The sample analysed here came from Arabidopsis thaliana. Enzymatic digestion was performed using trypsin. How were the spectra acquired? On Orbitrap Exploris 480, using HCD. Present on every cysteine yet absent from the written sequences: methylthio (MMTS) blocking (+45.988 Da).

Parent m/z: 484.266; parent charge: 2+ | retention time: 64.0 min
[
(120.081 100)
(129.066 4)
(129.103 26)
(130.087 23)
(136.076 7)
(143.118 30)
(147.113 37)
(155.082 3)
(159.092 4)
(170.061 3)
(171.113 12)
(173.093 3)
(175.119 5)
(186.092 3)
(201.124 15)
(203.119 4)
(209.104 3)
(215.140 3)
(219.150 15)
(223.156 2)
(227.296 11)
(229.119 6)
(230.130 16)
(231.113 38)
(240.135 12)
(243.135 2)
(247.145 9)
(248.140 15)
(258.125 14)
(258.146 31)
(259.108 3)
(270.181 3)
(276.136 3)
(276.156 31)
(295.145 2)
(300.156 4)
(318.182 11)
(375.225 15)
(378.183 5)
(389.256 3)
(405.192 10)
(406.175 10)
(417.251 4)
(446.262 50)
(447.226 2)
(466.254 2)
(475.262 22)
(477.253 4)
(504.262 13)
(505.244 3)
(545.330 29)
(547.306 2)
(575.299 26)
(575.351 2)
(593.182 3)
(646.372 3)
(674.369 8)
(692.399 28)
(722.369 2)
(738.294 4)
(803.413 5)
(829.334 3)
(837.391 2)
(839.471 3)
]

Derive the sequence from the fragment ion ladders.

The 2+ precursor at m/z 484.266 corresponds to a neutral mass of 966.517 Da.

The y ladder begins at 19.018 (water plus a proton) and is read from the C-terminus:
y1 147.113: +128.095 = K
y2 276.156: +129.043 = E
y3 375.225: +99.069 = V
y4 446.262: +71.037 = A
y5 545.330: +99.068 = V
y6 692.399: +147.069 = F
y7 839.471: +147.072 = F
Mass difference, last y ion to MH+: 128.05 = Q

The peptide QFFVAVEK is the match, with a theoretical mass of 966.517 Da.

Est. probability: 99%
Peak assignments:
120.081: imm. F
129.103: y1-H2O
130.087: y1-NH3
143.118: internal VA-CO
147.113: y1
171.113: internal VA
201.124: internal VE-CO
219.150: internal FV-CO
229.119: internal VE
247.145: internal FV
248.140: a2
258.125: b2-H2O
258.146: y2-H2O
259.108: b2-NH3
270.181: internal VAV
276.136: b2
276.156: y2
295.145: internal FF
300.156: internal AVE
318.182: internal FVA
375.225: y3
405.192: b3-H2O
406.175: b3-NH3
417.251: internal FVAV
446.262: y4
475.262: parent-H2O++
504.262: b4-H2O
505.244: b4-NH3
545.330: y5
575.299: b5-H2O
674.369: b6-H2O
692.399: y6
803.413: b7-H2O
839.471: y7